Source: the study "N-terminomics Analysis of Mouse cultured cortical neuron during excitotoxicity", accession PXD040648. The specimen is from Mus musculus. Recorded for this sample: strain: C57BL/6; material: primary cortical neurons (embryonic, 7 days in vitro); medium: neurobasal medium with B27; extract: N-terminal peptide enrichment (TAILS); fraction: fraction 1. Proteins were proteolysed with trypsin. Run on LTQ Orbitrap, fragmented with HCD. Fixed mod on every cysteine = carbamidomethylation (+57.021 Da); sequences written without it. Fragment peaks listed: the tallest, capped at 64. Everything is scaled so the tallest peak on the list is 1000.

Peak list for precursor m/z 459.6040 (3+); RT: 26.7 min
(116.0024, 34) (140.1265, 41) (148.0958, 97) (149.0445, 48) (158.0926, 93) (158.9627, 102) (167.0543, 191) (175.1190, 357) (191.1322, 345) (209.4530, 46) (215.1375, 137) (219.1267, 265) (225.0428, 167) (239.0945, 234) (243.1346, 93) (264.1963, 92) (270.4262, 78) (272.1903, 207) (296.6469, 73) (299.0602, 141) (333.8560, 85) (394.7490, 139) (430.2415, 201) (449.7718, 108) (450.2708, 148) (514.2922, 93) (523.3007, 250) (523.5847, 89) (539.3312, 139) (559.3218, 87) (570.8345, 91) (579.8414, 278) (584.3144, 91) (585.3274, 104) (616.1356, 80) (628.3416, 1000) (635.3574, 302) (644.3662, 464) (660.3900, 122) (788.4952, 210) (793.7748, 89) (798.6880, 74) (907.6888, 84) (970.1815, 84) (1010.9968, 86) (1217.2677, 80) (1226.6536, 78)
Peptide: (+32.06)-GEIEQK(+32.06)PTPASR (90%)
Molecular formula: C59H93[2H]8N17O20; Theoretical neutral mass: 1375.7911 Da; Bond coverage: 7 of 11; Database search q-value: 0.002; Source protein: FERM, ARHGEF and pleckstrin domain-containing protein 1 (Farp1, F8VPU2); Protein's organism: Mus musculus; Precursor neutral mass: 1375.790 Da; Residues whose order the peaks leave open: E4-Q5, P7-T8, P9-S11
Marked peaks: y1 175.1190, y4 430.2415, y6 628.3416, y7 788.4952, y7^2 394.7490, y9^2 523.3007, y10^2 579.8414, y11^2 644.3662, b2 219.1267, y1-NH3 158.0926, y8-H2O^2 449.7718, y8-NH3^2 450.2708, y10-H2O^2 570.8345, y11-H2O^2 635.3574, b9-NH3^2 514.2922, a2 191.1322, internal-EI-CO 215.1375, internal-EI 243.1346